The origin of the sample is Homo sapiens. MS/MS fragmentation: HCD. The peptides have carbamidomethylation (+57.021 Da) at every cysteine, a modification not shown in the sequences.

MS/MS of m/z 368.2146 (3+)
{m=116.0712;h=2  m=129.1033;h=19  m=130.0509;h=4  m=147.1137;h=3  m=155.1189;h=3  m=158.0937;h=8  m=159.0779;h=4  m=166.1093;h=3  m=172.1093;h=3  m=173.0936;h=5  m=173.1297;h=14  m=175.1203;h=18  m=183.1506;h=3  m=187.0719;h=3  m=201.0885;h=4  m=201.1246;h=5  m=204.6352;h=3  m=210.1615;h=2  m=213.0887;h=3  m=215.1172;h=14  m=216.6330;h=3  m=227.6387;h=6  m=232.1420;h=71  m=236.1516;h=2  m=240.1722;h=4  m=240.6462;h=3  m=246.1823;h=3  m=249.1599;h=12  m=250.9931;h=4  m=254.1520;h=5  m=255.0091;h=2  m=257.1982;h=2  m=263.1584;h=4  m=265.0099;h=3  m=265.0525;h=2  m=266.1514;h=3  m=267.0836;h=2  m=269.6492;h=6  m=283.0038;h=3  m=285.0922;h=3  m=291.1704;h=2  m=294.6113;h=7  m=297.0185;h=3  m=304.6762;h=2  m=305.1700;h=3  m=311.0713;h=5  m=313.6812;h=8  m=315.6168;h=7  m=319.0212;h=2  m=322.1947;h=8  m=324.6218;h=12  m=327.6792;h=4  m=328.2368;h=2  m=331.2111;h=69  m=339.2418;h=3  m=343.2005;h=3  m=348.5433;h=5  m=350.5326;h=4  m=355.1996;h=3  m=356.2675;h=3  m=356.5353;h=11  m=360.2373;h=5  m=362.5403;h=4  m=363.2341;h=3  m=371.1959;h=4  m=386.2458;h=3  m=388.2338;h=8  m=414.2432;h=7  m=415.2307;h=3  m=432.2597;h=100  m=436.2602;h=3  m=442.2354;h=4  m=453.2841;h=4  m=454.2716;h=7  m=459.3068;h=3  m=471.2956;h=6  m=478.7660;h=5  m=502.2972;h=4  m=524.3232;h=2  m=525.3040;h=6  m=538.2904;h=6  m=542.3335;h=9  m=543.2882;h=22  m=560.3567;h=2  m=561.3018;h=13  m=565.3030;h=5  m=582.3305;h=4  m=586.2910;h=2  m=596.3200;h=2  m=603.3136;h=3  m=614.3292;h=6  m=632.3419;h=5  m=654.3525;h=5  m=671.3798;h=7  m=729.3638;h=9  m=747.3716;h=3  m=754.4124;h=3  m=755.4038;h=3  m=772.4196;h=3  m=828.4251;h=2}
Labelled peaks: 175.1203 is y1+, 232.1420 is y2+, 331.2111 is y3+, 166.1093 is y3++, 432.2597 is y4+, 216.6330 is y4++, 561.3018 is y5+, 632.3419 is y6+, 747.3716 is y7+, 257.1982 is b2+, 129.1033 is b2++, 356.2675 is b3+, 471.2956 is b4+, 236.1516 is b4++, 542.3335 is b5+, 671.3798 is b6+, 772.4196 is b7+, 158.0937 is y1-NH3+, 215.1172 is y2-NH3+, 415.2307 is y4-NH3+, 543.2882 is y5-H2O+, 614.3292 is y6-H2O+, 729.3638 is y7-H2O+, 828.4251 is y8-H2O+, 478.7660 is y9-H2O++, 240.1722 is b2-NH3+, 339.2418 is b3-NH3+, 453.2841 is b4-H2O+, 454.2716 is b4-NH3+, 227.6387 is b4-NH3++, 524.3232 is b5-H2O+, 525.3040 is b5-NH3+, 263.1584 is b5-NH3++, 654.3525 is b6-NH3+, 327.6792 is b6-NH3++, 754.4124 is b7-H2O+, 755.4038 is b7-NH3+, 362.5403 is precursor-NH3+++, 159.0779 is internal-DA-CO, 173.0936 is internal-AE-CO, 173.1297 is internal-TV-CO, 187.0719 is internal-DA, 201.0885 is internal-AE, 201.1246 is internal-TV, 343.2005 is internal-KVD
Best hit: KKVDAETVGR
Match probability: 0.99
Monoisotopic mass: 1101.6142 Da
Mass error: +7.0 ppm
Bonds covered: 8 of 9
Source protein: Uridine 5'-monophosphate synthase (UMPS, P11172)
Species: Homo sapiens
Observed mass: 1101.622 Da
Residues the ladder does not order: none